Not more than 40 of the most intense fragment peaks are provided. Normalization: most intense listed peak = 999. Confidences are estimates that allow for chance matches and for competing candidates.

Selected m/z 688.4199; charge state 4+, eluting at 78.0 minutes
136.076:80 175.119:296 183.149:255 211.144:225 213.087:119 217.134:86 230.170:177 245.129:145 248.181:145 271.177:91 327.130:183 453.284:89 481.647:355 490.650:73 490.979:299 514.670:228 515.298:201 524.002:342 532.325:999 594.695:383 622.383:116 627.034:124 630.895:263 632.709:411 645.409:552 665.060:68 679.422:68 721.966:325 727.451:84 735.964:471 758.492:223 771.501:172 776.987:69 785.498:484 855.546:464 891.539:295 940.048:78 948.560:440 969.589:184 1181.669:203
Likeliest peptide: (+229.16)-IRFEAGK(+229.16)PIVPDNPIIPFIR (confident, 99%)
Formula: C125[13C]8H214N30[15N]2O30 | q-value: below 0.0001 | Order not fixed by the main ion series: I1-K7, P11-D12, P17-I19
Ion assignments:
m/z 532.33: y4
m/z 645.41: y5
m/z 785.50: b10^2
m/z 735.96: b9^2
m/z 855.55: y7
m/z 948.56: b13^2
m/z 632.71: b13^3
m/z 594.70: b12^3
m/z 524.00: b10^3
m/z 490.98: b9^3
m/z 175.12: y1
m/z 891.54: b12^2
m/z 630.90: b7^2
m/z 183.15: PI-28 internal
m/z 211.14: PI internal
m/z 758.49: y6
m/z 1181.67: y10
m/z 515.30: y4-17
m/z 969.59: y8
m/z 327.13: PDN internal
m/z 230.17: intact tag
m/z 245.13: PF internal
m/z 213.09: PD internal
m/z 622.38: b7-17^2
m/z 271.18: y2-17
m/z 453.28: b8^3
m/z 217.13: PF-28 internal
m/z 727.45: b9-17^2
m/z 940.05: b13-17^2
m/z 776.99: b10-17^2
m/z 679.42: b8^2
m/z 665.06: b14^3

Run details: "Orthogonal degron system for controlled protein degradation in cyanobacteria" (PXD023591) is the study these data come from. Source species: Synechococcus elongatus PCC 7942 = FACHB-805. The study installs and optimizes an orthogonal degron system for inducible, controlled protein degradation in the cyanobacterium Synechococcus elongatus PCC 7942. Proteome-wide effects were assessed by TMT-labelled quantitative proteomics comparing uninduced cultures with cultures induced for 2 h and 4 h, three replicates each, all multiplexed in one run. Digested with trypsin.